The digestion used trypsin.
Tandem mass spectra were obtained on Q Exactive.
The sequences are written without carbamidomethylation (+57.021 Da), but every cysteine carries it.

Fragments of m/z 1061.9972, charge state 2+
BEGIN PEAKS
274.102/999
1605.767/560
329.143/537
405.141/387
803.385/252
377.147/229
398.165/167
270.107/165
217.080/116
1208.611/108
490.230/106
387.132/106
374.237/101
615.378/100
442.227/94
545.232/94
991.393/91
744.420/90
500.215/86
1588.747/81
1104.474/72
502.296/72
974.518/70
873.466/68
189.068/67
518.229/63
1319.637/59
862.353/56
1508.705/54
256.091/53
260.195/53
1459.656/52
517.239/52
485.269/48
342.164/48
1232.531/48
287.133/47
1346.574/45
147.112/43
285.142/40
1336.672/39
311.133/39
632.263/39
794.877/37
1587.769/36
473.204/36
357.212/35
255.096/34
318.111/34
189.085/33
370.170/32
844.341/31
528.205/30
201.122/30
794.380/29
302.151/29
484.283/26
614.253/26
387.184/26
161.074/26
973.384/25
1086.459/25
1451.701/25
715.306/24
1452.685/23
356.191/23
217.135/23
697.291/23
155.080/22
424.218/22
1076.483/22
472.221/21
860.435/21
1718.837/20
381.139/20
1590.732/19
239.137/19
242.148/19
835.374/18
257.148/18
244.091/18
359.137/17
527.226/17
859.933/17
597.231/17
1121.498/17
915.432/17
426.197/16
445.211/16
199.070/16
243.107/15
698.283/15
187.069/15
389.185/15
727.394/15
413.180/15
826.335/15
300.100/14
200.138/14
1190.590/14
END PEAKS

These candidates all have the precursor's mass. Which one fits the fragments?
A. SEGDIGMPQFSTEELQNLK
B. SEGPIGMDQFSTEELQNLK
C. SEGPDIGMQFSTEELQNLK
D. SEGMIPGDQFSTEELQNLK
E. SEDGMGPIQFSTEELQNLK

Answer D: SEGMIPGDQFSTEELQNLK.

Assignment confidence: confident
Peak identities: y1 = 147.11 | internal-PG = 155.08 | internal-GM-CO = 161.07 | internal-EG = 187.07 | internal-GM = 189.07 | a2 = 189.09 | b2-H2O = 199.07 | b2 = 217.08 | internal-LQ = 242.15 | internal-QN = 243.11 | internal-DQ = 244.09 | b3-H2O = 256.09 | y2 = 260.20 | internal-PGD = 270.11 | b3 = 274.10 | internal-EGM-H2O = 300.10 | internal-GMI = 302.15 | internal-EGM = 318.11 | internal-LQN = 356.19 | y3-NH3 = 357.21 | y3 = 374.24 | a4 = 377.15 | b4-H2O = 387.13 | internal-PGDQ = 398.17 | b4 = 405.14 | y4-H2O = 484.28 | y4-NH3 = 485.27 | a5 = 490.23 | b5-H2O = 500.22 | y4 = 502.30 | b5 = 518.23 | internal-PGDQF = 545.23 | y5 = 615.38 | internal-PGDQFS = 632.26 | y6-NH3 = 727.39 | y6 = 744.42 | y14-H2O++ = 794.38 | y14-NH3++ = 794.88 | y14++ = 803.39 | y15++ = 859.93 | y15++ iso1 = 860.44 | y7 = 873.47 | y8 = 974.52 | y10-H2O = 1190.59 | y10 = 1208.61 | b12-H2O = 1232.53 | y11-NH3 = 1319.64 | y11 = 1336.67 | y12 = 1451.70 | y13 = 1508.71 | y14-H2O = 1587.77 | y14-NH3 = 1588.75 | y14 = 1605.77 | y15 = 1718.84